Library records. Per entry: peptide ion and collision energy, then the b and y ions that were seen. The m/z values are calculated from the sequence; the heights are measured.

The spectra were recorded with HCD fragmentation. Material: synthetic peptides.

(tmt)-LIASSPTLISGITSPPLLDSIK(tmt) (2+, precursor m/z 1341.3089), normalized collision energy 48
343.254 100 b1
376.276 28 y1
456.338 58 b2
489.360 7 y2
527.375 41 b3
576.392 21 y3
614.407 29 b4
691.419 5 y4
701.440 19 b5
804.503 3 y5
899.540 10 b7
1012.624 4 b8
1014.640 3 y7
1111.692 4 y8
1125.708 2 b9

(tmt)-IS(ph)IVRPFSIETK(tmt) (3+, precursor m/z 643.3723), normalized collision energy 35
343.254 58 b1
376.276 49 y1
439.757 100 b5^2+
477.323 91 y2
510.253 20 b2
525.805 21 y7^2+
561.817 8 b7^2+
603.856 77 y8^2+
606.366 92 y3
653.390 59 y9^2+
709.932 97 y10^2+
719.450 34 y4
722.405 18 b4
726.397 11 b10^2+
793.431 8 y11^2+
806.482 34 y5
878.506 7 b5
953.551 7 y6
1050.603 82 y7

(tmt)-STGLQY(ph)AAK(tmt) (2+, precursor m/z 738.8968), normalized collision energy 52
317.202 75 b1
376.276 53 y1
418.250 39 b2
447.313 24 y2
475.271 100 b3
518.350 19 y3
588.355 47 b4
716.414 35 b5
761.380 3 y4
959.444 4 b6

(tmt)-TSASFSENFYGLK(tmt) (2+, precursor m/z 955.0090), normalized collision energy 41
331.218 49 b1
376.276 100 y1
418.250 59 b2
489.287 61 b3
489.360 25 y2
546.381 59 y3
576.319 70 b4
709.445 37 y4
723.387 34 b5
810.419 31 b6
856.513 11 y5
939.462 32 b7
970.556 12 y6
1053.505 47 b8
1099.599 4 y7
1186.631 6 y8
1200.573 13 b9
1333.699 3 y9
1363.637 4 b10
1420.658 3 b11
1533.742 2 b12

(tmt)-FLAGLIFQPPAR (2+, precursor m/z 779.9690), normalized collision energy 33
175.119 24 y1
246.156 1 y2
343.209 4 y3
377.239 100 b1
440.262 58 y4
490.323 67 b2
561.360 48 b3
568.320 11 y5
618.381 22 b4
715.389 22 y6
731.465 41 b5
828.473 23 y7
844.549 35 b6
941.557 7 y8
991.618 16 b7
998.578 36 y9
1069.615 40 y10
1119.676 29 b8
1182.699 31 y11

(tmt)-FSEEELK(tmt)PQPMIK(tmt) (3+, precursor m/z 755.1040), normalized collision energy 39
359.230 4 y4^2+
376.276 68 y1
377.239 27 b1
464.271 11 b2
471.786 1 y6^2+
489.360 29 y2
593.313 15 b3
620.400 9 y3
650.415 12 y7^2+
661.374 77 b7^2+
706.957 6 y8^2+
709.900 5 b8^2+
717.453 100 y4
722.356 17 b4
771.478 4 y9^2+
773.930 32 b9^2+
822.456 1 b10^2+
835.999 3 y10^2+
845.512 3 y5
851.398 32 b5
887.976 8 b11^2+
900.521 2 y11^2+
942.564 55 y6
944.037 8 y12^2+
964.482 17 b6
1299.822 1 y7
1321.740 6 b7
1546.852 1 b9

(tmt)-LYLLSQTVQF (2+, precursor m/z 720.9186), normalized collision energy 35
166.086 18 y1
294.145 21 y2
343.254 28 b1
506.318 33 b2
619.402 100 b3
732.486 98 b4
819.518 50 b5
947.576 26 b6
1048.624 29 b7

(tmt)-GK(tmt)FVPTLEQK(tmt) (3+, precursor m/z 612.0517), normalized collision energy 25
376.276 12 y1
396.263 8 b3^2+
445.797 100 b4^2+
472.784 17 y6^2+
504.334 9 y2
544.847 13 b6^2+
601.389 21 b7^2+
633.377 14 y3
665.910 15 b8^2+
729.940 8 b9^2+
746.461 10 y4
944.561 52 y6

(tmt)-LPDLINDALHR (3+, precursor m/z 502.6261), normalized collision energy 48
156.593 2 y2^2+
175.119 23 y1
312.178 9 y2
343.254 49 b1
425.262 6 y3
440.307 2 b2
496.299 18 y4
555.334 100 b3
611.326 5 y5
668.418 13 b4
725.369 8 y6

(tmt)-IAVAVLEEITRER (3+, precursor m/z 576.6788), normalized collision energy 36
175.119 43 y1
230.635 2 y3^2+
281.159 3 y4^2+
304.162 8 y2
337.701 25 y5^2+
343.254 16 b1
402.222 41 y6^2+
414.291 18 b2
460.263 2 y3
466.743 6 y7^2+
513.360 34 b3
523.285 8 y8^2+
561.310 9 y4
572.820 8 y9^2+
584.397 100 b4
608.338 7 y10^2+
657.872 11 y11^2+
674.394 8 y5
683.465 81 b5
693.391 42 y12^2+
712.937 17 b11^2+
777.459 34 b12^2+
796.549 20 b6
803.437 8 y6
925.592 13 b7
932.480 9 y7
1045.564 7 y8
1054.635 11 b8
1144.632 1 y9
1215.669 3 y10

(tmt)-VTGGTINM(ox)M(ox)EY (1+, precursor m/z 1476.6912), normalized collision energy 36
329.239 49 b1
430.286 30 b2
458.159 2 y3
487.308 22 b3
544.329 37 b4
645.377 100 b5
758.461 45 b6
872.504 80 b7
1019.539 5 b8

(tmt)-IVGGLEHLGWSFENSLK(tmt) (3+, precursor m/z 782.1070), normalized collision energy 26
343.254 11 b1
376.276 29 y1
442.323 6 b2
468.279 100 b7^2+
489.360 15 y2
499.344 2 b3
524.821 31 b8^2+
553.332 60 b9^2+
556.366 6 b4
576.392 18 y3
646.372 18 b10^2+
669.450 11 b5
689.888 18 b11^2+
690.435 31 y4
705.385 3 y10^2+
763.422 10 b12^2+
773.914 9 y11^2+
798.492 76 b6
819.477 28 y5
827.943 16 b13^2+
884.965 7 b14^2+
928.481 4 b15^2+
935.551 17 b7
951.999 2 y15^2+
966.546 28 y6
985.023 3 b16^2+
1001.533 2 y16^2+
1048.635 6 b8
1053.578 44 y7
1105.657 3 b9
1239.657 14 y8
1296.679 45 y9
1409.763 11 y10